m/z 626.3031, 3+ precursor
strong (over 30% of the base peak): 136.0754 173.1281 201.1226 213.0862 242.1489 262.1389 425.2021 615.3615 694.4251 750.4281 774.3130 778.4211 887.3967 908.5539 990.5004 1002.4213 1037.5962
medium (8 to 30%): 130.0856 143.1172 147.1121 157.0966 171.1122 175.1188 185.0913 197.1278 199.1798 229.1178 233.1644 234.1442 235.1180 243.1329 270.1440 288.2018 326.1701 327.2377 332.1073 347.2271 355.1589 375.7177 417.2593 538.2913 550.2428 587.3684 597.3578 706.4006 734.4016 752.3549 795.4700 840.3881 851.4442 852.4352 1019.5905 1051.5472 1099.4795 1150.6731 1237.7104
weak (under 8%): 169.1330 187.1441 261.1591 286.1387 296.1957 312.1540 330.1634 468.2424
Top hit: FLRPTYPDLC(+45.99)SIYDK
Conf.: 0.99
Lower-ranked matches: -
Mass error: -1.3 ppm
Intensity explained: 57%
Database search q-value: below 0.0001
From protein: 26S proteasome regulatory subunit RPN1 (RPN1, P38764)
Taxon: Saccharomyces cerevisiae
Precursor neutral mass: 1875.887 Da
Peak assignments: 147.11 -> y1, 262.14 -> y2, 425.20 -> y3, 774.31 -> y6, 887.40 -> y7, 1002.42 -> y8, 1099.48 -> y9, 550.24 -> y9++, 261.16 -> b2, 417.26 -> b3, 615.36 -> b5, 778.42 -> b6, 990.50 -> b8, 130.09 -> y1-NH3, 233.16 -> a2, 587.37 -> a5, 750.43 -> a6, 173.13 -> SI-CO internal, 185.09 -> PD-CO internal, 201.12 -> SI internal, 213.09 -> PD internal, 229.12 -> DL internal, 326.17 -> PDL internal, 136.08 -> imm Y

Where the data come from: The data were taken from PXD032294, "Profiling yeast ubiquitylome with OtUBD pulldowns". Species: Saccharomyces cerevisiae. Sample conditions: material: whole cell lysate, affinity pulldown eluate; medium: YPD; time: mid-exponential phase. Proteins were digested with trypsin. Note that the instrument was Q Exactive.